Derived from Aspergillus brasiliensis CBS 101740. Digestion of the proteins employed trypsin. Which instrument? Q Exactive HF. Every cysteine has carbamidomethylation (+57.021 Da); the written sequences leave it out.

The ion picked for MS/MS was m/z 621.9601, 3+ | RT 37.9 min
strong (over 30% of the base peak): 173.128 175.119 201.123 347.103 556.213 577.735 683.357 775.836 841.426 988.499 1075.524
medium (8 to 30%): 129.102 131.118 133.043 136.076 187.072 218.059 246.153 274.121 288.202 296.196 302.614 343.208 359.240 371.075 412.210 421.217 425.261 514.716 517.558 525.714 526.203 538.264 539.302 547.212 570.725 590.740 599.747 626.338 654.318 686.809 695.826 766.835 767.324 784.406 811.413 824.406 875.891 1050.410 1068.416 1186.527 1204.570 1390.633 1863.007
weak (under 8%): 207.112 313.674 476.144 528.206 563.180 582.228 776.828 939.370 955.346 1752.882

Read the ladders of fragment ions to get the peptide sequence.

The uncharged mass of the precursor at m/z 621.9601 (3+) is 1862.858 Da.

For the y series, read from the C-terminus and start from water plus a proton (19.018):
y1 175.119: +156.101 = R
y2 288.202: +113.083 = L/I
y3 425.261: +137.059 = H
y4 539.302: +114.041 = N
y5 626.338: +87.036 = S
y6 683.357: +57.019 = G
y7 784.406: +101.049 = T
y8 841.426: +57.020 = G
y9 988.499: +147.073 = F
y10 1075.524: +87.025 = S
y11 1204.570: +129.046 = E
y? 1390.633: +186.063 = tentatively W, or A + D, or E + G, order unknown
Last y ion to whole peptide (MH+): 473.23 = unidentified residues

These singly charged ions give only part of the sequence: <gap 473.23><gap 186.063>ESFGTGSNHLR. Read L as L or I.

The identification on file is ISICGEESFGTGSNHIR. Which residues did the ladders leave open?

473.23: ISIC[Carbamidomethyl], 473.231 by calculation
186.063: GE, 186.064 by calculation
The peptide's calculated mass is 1862.858 Da.

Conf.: 99%
Peak assignments: 175.119 is y1, 288.202 is y2, 425.261 is y3, 539.302 is y4, 626.338 is y5, 313.674 is y5²⁺, 683.357 is y6, 784.406 is y7, 841.426 is y8, 421.217 is y8²⁺, 988.499 is y9, 1075.524 is y10, 538.264 is y10²⁺, 1204.570 is y11, 1390.633 is y13, 695.826 is y13²⁺, 775.836 is y14²⁺, 517.558 is y14³⁺, 875.891 is y16²⁺, 201.123 is b2, 824.406 is y8-NH3, 412.210 is y8-H2O²⁺, 686.809 is y13-H2O²⁺, 766.835 is y14-H2O²⁺, 767.324 is y14-NH3²⁺, 296.196 is b3-H2O, 173.128 is a2, 187.072 is int(GE), 218.059 is int(CG), 274.121 is int(IC), 347.103 is int(CGE), 476.144 is int(CGEE), 133.043 is imm. C(cam)